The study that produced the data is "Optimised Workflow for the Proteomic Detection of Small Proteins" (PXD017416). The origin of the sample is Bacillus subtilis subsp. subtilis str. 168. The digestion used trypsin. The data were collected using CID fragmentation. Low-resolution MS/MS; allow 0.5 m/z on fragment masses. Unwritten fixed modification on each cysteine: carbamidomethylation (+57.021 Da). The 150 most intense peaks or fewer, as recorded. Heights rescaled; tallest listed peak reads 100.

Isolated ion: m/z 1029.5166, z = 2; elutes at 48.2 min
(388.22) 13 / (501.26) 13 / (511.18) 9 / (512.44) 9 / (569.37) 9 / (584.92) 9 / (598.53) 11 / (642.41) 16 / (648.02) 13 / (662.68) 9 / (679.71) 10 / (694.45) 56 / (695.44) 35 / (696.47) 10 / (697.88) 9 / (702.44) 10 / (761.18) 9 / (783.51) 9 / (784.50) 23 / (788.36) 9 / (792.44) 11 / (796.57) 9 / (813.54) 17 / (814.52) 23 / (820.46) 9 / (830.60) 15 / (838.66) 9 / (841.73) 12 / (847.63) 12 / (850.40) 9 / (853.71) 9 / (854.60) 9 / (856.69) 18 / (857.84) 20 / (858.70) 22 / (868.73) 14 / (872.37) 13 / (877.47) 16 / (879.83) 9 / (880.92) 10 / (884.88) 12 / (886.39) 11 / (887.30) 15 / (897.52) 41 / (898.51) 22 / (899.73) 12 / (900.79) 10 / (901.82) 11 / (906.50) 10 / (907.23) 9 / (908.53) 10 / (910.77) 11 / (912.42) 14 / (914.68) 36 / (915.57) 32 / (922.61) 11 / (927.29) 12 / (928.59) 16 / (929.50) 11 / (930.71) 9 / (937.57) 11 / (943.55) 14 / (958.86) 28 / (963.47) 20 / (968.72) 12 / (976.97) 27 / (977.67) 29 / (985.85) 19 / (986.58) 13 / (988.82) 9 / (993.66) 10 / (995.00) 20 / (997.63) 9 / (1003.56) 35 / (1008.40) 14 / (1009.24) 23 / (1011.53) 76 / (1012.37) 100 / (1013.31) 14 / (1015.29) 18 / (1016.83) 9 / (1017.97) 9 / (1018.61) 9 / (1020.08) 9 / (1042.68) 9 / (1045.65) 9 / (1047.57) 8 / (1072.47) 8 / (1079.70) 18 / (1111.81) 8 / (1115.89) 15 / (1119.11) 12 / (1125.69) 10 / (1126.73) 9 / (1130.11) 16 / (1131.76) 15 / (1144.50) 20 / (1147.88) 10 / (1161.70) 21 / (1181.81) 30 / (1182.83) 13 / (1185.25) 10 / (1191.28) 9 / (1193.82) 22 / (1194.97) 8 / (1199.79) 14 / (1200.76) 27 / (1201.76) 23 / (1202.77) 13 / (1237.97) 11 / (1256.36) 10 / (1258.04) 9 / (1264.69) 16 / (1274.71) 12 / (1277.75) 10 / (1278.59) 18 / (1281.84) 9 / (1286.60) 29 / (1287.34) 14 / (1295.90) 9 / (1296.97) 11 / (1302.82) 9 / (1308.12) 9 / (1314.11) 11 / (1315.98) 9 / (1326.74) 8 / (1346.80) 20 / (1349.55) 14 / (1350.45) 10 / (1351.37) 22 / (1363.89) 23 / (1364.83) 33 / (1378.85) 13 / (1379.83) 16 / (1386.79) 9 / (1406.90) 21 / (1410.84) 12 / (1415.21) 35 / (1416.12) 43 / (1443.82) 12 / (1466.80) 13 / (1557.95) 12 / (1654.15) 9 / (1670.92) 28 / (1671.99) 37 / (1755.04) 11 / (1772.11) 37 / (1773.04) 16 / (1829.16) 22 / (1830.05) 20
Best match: RAVEQAELNGLNDFLTGPN
Posterior probability: 99%
Calculated monoisotopic mass: 2057.0178 Da
Precursor mass error: +0.4 ppm
Explained intensity: 17%
Backbone bonds with an ion: 8 of 18
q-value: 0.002
Order not shown by the fragments: R1-E7, G10-L11, N12-D13, G17-N19
Peaks accounted for:
m/z 388.22: y4
m/z 501.26: y5
m/z 784.50: b7
m/z 877.47: y8
m/z 897.52: b8
m/z 898.51: b8 13C
m/z 993.66: b9-H2O
m/z 1011.53: b9
m/z 1047.57: y10
m/z 1161.70: y11
m/z 1181.81: b11
m/z 1182.83: b11 13C
m/z 1274.71: y12
m/z 1277.75: b12-H2O
m/z 1410.84: b13
m/z 1557.95: b14
m/z 1670.92: b15
m/z 1772.11: b16
m/z 1773.04: b16 13C